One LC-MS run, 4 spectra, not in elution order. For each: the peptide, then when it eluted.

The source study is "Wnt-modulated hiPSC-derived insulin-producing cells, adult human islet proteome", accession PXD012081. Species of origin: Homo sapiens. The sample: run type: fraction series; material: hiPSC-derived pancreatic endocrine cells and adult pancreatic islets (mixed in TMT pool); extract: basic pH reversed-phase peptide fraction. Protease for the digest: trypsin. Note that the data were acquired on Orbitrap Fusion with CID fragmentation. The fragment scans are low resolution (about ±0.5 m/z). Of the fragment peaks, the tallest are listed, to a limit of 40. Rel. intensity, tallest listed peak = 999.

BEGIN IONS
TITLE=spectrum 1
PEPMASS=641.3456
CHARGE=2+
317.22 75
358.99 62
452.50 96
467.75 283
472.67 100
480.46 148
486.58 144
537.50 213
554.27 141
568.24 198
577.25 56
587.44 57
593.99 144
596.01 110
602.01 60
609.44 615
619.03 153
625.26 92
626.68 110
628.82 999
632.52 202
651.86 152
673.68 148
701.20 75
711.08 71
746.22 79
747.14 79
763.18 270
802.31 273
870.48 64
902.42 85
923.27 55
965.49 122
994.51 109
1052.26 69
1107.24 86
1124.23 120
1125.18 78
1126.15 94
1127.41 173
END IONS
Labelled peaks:
358.99  y(3) +ALR
802.31  y(7)
965.49  y(8) +Y
317.22  b(1) +(tmt)-S
480.46  b(2) +Y
577.25  b(3) +P
763.18  b(5) +SV
923.27  b(6) +C(cam)
994.51  b(7) +A
632.52  prec-H2O^2
Rank 1: (tmt)-SYPSVC(cam)ALR 0.99
tR = 38.2 min

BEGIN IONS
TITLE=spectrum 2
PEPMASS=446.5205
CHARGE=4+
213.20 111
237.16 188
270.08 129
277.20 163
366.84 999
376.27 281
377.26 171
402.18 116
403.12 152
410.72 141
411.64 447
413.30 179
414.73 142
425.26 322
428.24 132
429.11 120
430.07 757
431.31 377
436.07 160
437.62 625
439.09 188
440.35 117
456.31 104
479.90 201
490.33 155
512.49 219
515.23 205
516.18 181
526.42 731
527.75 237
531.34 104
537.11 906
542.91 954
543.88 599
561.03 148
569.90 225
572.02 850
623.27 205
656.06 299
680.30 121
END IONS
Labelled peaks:
366.84  y(4)^2
479.90  y(6)^2 +PE
572.02  y(8)^2 +PS
656.06  y(10)^2 +PA
437.62  y(10)^3
237.16  b(2)^2 +(tmt)-SR
413.30  b(6)^2
526.42  b(8)^2 +PE
569.90  b(9)^2 +S
537.11  b(11)^3 +IK(tmt)
456.31  b(2)-NH3
Rank 1: (tmt)-SRPAPSPESIK(tmt)R 0.99
tR = 19.6 min

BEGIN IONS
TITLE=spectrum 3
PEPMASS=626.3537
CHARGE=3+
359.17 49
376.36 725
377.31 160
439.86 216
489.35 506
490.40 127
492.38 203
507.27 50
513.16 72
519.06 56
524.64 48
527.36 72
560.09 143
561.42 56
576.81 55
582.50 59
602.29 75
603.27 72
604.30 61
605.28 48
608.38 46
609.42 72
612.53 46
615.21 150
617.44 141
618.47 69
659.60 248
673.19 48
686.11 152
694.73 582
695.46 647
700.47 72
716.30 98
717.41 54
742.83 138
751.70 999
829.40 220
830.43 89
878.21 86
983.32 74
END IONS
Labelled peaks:
376.36  y(1) +K(tmt)
489.35  y(2) +L
617.44  y(4) +GA
524.64  y(9)^2
716.30  b(4)
829.40  b(5) +L
659.60  b(11)^2
694.73  b(12)^2 +A
751.70  b(13)^2 +L
686.11  b(12)-H2O^2
742.83  b(13)-H2O^2 or b(13)-NH3^2
377.31  y(1) 13C
490.40  y(2) 13C
618.47  y(4) 13C
717.41  b(4) 13C
830.43  b(5) 13C
Rank 1: (tmt)-EPFLLSGGDDGALK(tmt) 0.99
tR = 127.2 min

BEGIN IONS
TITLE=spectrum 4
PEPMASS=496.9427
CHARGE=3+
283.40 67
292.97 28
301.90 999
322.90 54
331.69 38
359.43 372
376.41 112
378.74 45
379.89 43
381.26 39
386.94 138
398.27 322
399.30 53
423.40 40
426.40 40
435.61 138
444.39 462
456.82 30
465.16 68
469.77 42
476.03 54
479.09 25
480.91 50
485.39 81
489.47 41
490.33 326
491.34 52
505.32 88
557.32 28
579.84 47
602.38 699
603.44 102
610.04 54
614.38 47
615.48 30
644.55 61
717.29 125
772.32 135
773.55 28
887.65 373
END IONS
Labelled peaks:
376.41  y(1) +K(tmt)
505.32  y(2) +E
602.38  y(3) +P
301.90  y(3)^2
717.29  y(4) +D
359.43  y(4)^2
423.40  y(5)^2 +Q
490.33  b(2) +(tmt)-LM(ox)
644.55  b(4) +PG
322.90  b(4)^2
772.32  b(5) +Q
386.94  b(5)^2
887.65  b(6) +D
444.39  b(6)^2
557.32  b(8)^2 +PE
491.34  b(2) 13C
603.44  y(3) 13C
Rank 1: (tmt)-LM(ox)PGQDPEK(tmt) 0.99
tR = 27.7 min